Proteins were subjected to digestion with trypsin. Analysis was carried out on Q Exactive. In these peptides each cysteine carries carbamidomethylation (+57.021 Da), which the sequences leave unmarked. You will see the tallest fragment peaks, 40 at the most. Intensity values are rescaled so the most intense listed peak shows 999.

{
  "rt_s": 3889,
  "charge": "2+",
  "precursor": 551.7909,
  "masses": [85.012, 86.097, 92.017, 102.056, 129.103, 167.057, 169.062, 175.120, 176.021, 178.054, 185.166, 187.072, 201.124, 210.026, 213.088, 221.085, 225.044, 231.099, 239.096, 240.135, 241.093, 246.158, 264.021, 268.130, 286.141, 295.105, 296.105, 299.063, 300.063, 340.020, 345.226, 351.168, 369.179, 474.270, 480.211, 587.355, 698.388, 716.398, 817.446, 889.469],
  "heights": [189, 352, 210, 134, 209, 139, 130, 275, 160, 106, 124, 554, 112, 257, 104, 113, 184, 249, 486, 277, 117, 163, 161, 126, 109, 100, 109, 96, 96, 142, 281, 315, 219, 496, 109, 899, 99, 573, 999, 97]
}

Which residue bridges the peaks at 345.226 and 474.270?
It works out to 129.044, which fits glutamate (E) (residue mass 129.043).

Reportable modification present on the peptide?
Nope.

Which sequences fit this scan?
EGVTELEVAR
Probability correct: 99%

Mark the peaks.
* 86.097 = Imm-L/I
* 102.056 = a1
* 169.062 = b2-H2O
* 175.120 = y1
* 187.072 = b2
* 201.124 = internal VT
* 213.088 = internal TE-H2O
* 231.099 = internal TE
* 246.158 = y2
* 268.130 = b3-H2O
* 286.141 = b3
* 345.226 = y3
* 369.179 = b4-H2O
* 474.270 = y4
* 587.355 = y5
* 698.388 = y6-H2O
* 716.398 = y6
* 817.446 = y7